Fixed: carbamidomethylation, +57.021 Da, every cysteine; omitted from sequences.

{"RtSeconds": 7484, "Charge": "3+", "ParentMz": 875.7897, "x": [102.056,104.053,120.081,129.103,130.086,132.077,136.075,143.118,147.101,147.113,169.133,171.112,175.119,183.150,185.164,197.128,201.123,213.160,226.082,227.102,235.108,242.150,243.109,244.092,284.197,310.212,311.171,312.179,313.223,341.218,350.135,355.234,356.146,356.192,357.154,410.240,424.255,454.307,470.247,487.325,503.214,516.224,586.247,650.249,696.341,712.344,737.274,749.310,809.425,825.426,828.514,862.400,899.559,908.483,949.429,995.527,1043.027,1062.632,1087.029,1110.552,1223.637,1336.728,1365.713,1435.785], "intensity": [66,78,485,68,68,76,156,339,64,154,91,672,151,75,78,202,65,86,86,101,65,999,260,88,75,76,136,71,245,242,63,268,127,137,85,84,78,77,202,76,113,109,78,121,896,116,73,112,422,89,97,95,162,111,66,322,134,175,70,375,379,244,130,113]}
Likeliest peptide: VAAVLSPEEFM[Oxidation]VLLDSVLPESAHR
Probability: 0.95
Formula: C117H189N29O37S
Monoisotopic mass: 2624.3520 Da
Matched intensity: 67%
Cleavages seen: 14 of 23
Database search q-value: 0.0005
Cleavage: one end was not made by the enzyme
Order not shown by the fragments: V1-A2, L5-S6, P7-M11, S16-V17, P19-E20, S21-A22
Interpreted peaks:
102.056 Imm-E
104.053 Imm-M
120.081 Imm-F
143.118 a2
171.112 b2
175.119 y1
185.164 internal VL-CO
201.123 internal LS
213.160 internal VL
227.102 internal PE
242.150 b3
284.197 internal AVL
310.212 internal VLP
312.179 y2
313.223 a4
341.218 b4
355.234 internal AAVL
356.146 internal PEE
470.247 y4
503.214 internal PEEF
650.249 internal PEEFM[Oxidation]
696.341 y6
809.425 y7
995.527 y9
1043.027 y18++
1110.552 y10
1223.637 y11
1336.728 y12
1435.785 y13

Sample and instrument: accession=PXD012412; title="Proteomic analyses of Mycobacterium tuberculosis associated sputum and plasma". Species listed for the study: Mycobacterium tuberculosis and Homo sapiens. Experimental condition: extract: FASP tryptic digest. Protease: trypsin. Setup: Q Exactive, HCD.